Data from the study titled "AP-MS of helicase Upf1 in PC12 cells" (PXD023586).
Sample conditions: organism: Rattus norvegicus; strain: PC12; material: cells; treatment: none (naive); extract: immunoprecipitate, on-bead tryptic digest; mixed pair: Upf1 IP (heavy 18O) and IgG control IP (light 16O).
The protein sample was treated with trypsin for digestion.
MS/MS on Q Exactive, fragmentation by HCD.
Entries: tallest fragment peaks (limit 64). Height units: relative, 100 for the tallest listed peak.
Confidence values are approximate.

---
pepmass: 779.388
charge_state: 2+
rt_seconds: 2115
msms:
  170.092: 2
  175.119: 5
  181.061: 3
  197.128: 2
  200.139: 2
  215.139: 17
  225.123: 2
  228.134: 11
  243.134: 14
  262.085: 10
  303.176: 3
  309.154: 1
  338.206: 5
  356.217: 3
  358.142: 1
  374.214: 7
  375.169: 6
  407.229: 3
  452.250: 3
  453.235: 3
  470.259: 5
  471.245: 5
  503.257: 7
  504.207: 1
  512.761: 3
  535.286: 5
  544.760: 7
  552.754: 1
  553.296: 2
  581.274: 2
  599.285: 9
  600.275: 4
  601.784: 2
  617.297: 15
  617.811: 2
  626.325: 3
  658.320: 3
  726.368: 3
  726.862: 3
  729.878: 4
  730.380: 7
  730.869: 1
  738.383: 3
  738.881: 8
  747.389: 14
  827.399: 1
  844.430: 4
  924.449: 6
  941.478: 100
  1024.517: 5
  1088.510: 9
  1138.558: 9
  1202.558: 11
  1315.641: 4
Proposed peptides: {"EILNM[Oxidation]PNLNEAQR": 0.99}
Explained intensity: 88% | Order not fixed by the main ion series: E1-I2
Annotation:
ion	m/z
y1	175.12
y2	303.18
y3	374.21
y4	503.26
y6	730.38
y7	844.43
y8(2+)	471.25
y9	1088.51
y9(2+)	544.76
y10	1202.56
y10(2+)	601.78
y11	1315.64
y11(2+)	658.32
b2	243.13
b3	356.22
b4	470.26
b5	617.30
b8	941.48
y7-17	827.40
y9-64	1024.52
y9-64(2+)	512.76
y10-64	1138.56
y11-64(2+)	626.33
b2-18	225.12
b3-18	338.21
b4-18	452.25
b4-17	453.24
b5-64	553.30
b5-18	599.29
b5-17	600.28
b8-17	924.45
a2	215.14
precursor-64(2+)	747.39
LN-28 internal	200.14
LN internal	228.13
NM[Oxidation] internal	262.09
LNM[Oxidation] internal	375.17